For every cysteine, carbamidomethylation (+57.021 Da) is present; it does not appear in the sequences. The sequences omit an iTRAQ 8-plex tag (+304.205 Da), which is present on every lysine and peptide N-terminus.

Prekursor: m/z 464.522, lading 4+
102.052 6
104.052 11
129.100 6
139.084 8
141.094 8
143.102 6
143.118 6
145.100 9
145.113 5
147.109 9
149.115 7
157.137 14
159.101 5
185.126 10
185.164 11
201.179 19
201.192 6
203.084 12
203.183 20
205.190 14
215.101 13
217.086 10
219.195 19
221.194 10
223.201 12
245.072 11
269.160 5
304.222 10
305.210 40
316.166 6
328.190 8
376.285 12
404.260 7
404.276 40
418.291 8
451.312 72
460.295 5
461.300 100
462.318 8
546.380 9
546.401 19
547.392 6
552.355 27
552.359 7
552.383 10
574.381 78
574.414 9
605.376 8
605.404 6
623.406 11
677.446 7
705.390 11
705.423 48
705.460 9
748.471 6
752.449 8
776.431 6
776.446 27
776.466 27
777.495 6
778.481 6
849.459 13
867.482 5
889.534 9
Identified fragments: y1 (451.312), y2 (552.359), y3 (623.406), y4 (752.449), y5 (867.482), b1 (404.276), b2 (461.300), b3 (574.381), b4 (705.423), b5 (776.466), b6 (889.534), y3-H2O (605.404), y5-H2O (849.459), a1 (376.285), a3 (546.401), internal AI (185.126), internal MA (203.084), internal VD (215.101), internal LMA (316.166), imm. M (104.052), whole tag (305.210)
Match: VGLMAIVDEATK 99%
Modifications: only the fixed ones | Matched intensity: 57% | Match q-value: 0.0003 | Source protein: Apolipoprotein A-I (APOA1, A0ABI7YH13) | Residues: 300-311 | Protein's organism: Felis catus | Residues whose order the peaks leave open: none

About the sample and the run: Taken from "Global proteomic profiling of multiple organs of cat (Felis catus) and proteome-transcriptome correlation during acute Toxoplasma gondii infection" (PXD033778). Sample species: Felis catus. Recorded for this sample: time: 7 days post-infection. The sample was digested using trypsin. Run on TripleTOF 5600.